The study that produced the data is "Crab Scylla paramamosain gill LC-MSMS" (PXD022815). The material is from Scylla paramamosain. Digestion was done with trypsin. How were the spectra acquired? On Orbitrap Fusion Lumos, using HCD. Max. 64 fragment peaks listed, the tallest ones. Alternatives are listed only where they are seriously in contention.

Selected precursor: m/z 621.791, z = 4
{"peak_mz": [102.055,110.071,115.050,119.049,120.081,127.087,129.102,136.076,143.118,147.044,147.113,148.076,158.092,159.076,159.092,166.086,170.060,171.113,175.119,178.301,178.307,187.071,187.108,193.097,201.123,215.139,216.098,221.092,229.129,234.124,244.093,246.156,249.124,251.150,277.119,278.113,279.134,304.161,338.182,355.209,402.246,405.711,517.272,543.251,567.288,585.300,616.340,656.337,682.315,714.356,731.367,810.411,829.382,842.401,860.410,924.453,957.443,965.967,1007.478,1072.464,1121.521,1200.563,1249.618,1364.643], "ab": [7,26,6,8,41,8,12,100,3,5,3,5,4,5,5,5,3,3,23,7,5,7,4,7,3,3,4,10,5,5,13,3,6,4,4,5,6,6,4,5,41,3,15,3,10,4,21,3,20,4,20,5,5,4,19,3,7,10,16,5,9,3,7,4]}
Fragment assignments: y1 at 175.119 | y2 at 246.156 | y4 at 402.246 | y5 at 517.272 | y6 at 616.340 | y7 at 731.367 | y8 at 860.410 | y9 at 1007.478 | y10 at 1121.521 | y11 at 1249.618 | y12 at 1364.643 | y17(2+) at 965.967 | b2 at 221.092 | b3 at 278.113 | b12(2+) at 682.315 | y1-NH3 at 158.092 | y2-NH3 at 229.129 | y8-H2O at 842.401 | a2 at 193.097 | int GG at 115.050 | int VA-CO at 143.118 | int GE-CO at 159.076 | int VA at 171.113 | int GE at 187.071 | int GGE at 244.093 | int EF-CO at 249.124 | int EF at 277.119 | int PTR at 355.209 | int PTRPD at 567.288 | E immonium at 102.055 | F immonium at 120.081 | Y immonium at 136.076
Rank 1: YGGEFPTRPDN[Deamidated]KNFEDVDGVAR
Probability correct: 90%
PTMs: deamidation on N11 | Chemical formula: C108H158N30O38 | Theoretical neutral mass: 2483.1353 Da | Explained intensity: 72% | Bond coverage: 14 of 21 | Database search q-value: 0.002 | Precursor neutral mass: 2483.135 Da